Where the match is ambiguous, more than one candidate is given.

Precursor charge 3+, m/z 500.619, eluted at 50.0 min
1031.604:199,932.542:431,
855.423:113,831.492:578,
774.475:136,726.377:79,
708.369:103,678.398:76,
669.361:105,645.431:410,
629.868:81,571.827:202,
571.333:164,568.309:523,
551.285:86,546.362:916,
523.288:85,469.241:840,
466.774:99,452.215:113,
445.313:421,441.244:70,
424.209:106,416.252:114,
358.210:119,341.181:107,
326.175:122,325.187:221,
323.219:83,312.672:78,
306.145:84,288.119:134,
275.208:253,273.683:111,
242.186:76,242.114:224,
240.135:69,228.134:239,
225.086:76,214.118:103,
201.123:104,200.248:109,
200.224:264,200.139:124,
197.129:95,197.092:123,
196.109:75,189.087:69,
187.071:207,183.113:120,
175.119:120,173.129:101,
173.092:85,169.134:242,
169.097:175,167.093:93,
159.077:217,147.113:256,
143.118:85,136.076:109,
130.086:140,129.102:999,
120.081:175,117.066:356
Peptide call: [Carbamidomethyl]-SPVQVTGEVTGLKK
Match confidence: 90%
Modified residues: carbamidomethylation on the N-terminus
Explained intensity: 82%
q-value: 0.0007
Protein match: Superoxide dismutase [Cu-Zn] (A0A076G467)
Species: Tenebrio molitor
Residues the ladder does not order: G11-L12
Assignments:
1031.604:199 y10,932.542:431 y9,
855.423:113 b8,831.492:578 y8,
774.475:136 y7,726.377:79 b7,
708.369:103 b7-H2O,678.398:76 y13++,
669.361:105 b6,645.431:410 y6,
629.868:81 y12++,571.827:202 y11-NH3++,
571.333:164 y11-H2O++,568.309:523 b5,
551.285:86 b5-NH3,546.362:916 y5,
523.288:85 unassigned,469.241:840 b4,
466.774:99 y9++,452.215:113 b4-NH3,
445.313:421 y4,441.244:70 a4,
424.209:106 unassigned,416.252:114 y8++,
358.210:119 unassigned,341.181:107 b3,
326.175:122 unassigned,325.187:221 internal PVQ,
323.219:83 y6++,312.672:78 unassigned,
306.145:84 unassigned,288.119:134 internal TGE,
275.208:253 y2,273.683:111 y5++,
242.186:76 internal LK,242.114:224 b2,
240.135:69 unassigned,228.134:239 internal VQ,
225.086:76 unassigned,214.118:103 a2,
201.123:104 internal VT,200.248:109 unassigned,
200.224:264 unassigned,200.139:124 internal VQ-CO,
197.129:95 internal PV,197.092:123 unassigned,
196.109:75 unassigned,189.087:69 unassigned,
187.071:207 internal GE,183.113:120 internal VT-H2O,
175.119:120 unassigned,173.129:101 internal VT-CO,
173.092:85 unassigned,169.134:242 internal PV-CO,
169.097:175 unassigned,167.093:93 unassigned,
159.077:217 internal TG,147.113:256 y1,
143.118:85 unassigned,136.076:109 unassigned,
130.086:140 y1-NH3,129.102:999 y1-H2O,
120.081:175 unassigned,117.066:356 a1

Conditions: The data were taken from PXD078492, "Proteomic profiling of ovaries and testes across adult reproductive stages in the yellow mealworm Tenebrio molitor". The biological source of the sample is Tenebrio molitor. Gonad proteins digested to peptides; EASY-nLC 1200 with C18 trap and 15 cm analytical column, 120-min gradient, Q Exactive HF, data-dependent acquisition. Sample conditions: material: ovary; time: 1 days post-eclosion. Digestion was done with trypsin. MS/MS on Q Exactive HF, fragmentation by HCD.